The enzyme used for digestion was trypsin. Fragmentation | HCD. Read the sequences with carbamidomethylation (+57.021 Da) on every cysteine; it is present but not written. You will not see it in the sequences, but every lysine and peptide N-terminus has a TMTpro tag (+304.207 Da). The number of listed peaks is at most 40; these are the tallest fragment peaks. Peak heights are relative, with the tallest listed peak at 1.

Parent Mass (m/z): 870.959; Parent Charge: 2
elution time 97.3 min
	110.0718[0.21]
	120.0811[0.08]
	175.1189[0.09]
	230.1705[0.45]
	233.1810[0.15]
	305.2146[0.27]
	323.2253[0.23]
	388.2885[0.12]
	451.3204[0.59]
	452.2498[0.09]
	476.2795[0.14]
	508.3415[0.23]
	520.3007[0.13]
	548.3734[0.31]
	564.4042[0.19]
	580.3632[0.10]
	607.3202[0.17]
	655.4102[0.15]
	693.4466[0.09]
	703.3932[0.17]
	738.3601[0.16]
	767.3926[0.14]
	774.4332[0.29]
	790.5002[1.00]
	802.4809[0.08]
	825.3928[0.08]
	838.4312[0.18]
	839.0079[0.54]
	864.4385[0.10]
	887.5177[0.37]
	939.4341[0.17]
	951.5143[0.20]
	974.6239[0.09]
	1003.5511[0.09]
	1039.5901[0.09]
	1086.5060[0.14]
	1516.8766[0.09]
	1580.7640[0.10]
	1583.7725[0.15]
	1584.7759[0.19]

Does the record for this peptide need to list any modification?
No, nothing to report.

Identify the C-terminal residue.
It is lysine (K).

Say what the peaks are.
y1	451.3204
y2	508.3415
y3	655.4102
y4	802.4809
y6	1003.5511
b2	476.2795
b3	607.3202
b4	738.3601
b5	825.3928
b6	939.4341
b7	1086.5060
Imm-F	120.0811
tag ion	305.2146

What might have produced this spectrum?
GNMMSNFFGK (confidence 99%)
Looks chimeric with: M(+15.99)ISDAIPELK (2+), giving y2 564.4042, y3 693.4466, b4 767.3926, y4 790.5002, b5 838.4312, b6 951.5143, y6 974.6239